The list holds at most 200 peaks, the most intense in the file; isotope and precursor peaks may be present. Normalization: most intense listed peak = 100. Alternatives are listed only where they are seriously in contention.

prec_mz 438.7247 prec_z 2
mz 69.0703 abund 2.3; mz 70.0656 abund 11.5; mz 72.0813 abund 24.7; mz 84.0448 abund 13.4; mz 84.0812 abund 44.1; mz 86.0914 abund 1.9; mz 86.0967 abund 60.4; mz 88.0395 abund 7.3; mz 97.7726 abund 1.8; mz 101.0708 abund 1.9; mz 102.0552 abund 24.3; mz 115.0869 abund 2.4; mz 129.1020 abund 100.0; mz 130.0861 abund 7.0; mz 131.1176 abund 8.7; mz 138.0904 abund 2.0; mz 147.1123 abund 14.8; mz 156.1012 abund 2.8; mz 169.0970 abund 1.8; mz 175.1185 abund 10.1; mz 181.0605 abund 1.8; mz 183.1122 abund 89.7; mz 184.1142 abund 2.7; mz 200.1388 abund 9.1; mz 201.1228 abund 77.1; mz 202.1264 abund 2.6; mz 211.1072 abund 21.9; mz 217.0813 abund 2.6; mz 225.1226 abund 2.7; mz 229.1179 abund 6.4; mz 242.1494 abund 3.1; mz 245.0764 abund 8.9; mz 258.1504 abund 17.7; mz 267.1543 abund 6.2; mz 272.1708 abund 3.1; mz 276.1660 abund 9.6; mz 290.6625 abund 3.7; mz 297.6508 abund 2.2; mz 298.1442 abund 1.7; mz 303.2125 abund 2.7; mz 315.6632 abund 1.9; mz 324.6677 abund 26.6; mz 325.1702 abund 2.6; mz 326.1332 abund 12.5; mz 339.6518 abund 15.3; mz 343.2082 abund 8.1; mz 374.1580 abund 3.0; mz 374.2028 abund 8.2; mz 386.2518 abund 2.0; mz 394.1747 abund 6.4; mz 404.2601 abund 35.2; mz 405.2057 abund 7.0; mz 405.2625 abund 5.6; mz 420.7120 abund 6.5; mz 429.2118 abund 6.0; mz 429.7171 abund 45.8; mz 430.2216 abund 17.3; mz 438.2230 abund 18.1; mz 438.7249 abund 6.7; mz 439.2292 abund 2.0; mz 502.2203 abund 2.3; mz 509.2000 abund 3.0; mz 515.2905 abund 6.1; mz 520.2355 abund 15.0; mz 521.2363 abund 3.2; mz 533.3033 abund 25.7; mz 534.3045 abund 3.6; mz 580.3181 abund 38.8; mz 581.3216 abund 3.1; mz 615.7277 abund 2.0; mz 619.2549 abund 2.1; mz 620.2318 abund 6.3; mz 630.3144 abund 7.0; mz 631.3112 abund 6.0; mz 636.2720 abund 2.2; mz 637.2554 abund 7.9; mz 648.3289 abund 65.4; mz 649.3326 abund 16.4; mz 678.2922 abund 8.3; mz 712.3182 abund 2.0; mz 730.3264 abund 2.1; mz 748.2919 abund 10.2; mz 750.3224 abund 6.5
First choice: EVDETRK
Certainty: 99%
Share of listed intensity explained: 62% | Bond coverage: 6 of 6 | Order taken from the database: none
Peak assignments:
* 72.0813 = imm. V
* 84.0448 = imm. E-H2O
* 84.0812 = imm. K-NH3
* 88.0395 = imm. D
* 102.0552 = a1
* 129.1020 = y1-H2O
* 130.0861 = y1-NH3
* 147.1123 = y1
* 201.1228 = a2
* 202.1264 = a2 13C
* 211.1072 = b2-H2O
* 217.0813 = internal DE-CO
* 229.1179 = b2
* 245.0764 = internal DE
* 258.1504 = y4-H2O++
* 267.1543 = y4++
* 303.2125 = y2
* 315.6632 = y5-H2O++
* 324.6677 = y5++
* 325.1702 = y5++ 13C
* 326.1332 = b3-H2O
* 374.2028 = y6++
* 386.2518 = y3-H2O
* 404.2601 = y3
* 405.2625 = y3 13C
* 429.7171 = p-H2O++
* 430.2216 = p-H2O++ 13C
* 438.7249 = p++
* 439.2292 = p++ 13C
* 502.2203 = internal DETR
* 515.2905 = y4-H2O
* 533.3033 = y4
* 534.3045 = y4 13C
* 630.3144 = y5-H2O
* 648.3289 = y5
* 649.3326 = y5 13C
* 712.3182 = b6-H2O
* 730.3264 = b6

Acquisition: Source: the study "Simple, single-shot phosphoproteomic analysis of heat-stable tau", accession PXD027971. Species in the dataset: Macaca mulatta and Rattus norvegicus. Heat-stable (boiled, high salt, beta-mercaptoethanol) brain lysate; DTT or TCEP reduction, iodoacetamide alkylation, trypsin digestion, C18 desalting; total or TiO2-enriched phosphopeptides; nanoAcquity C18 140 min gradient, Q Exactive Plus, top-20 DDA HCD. Sample conditions: material: dorsolateral prefrontal cortex; time: 25.3 years of age; age group: aged; extract: heat-stable fraction, total lysate (unenriched). Protease for the digest: trypsin.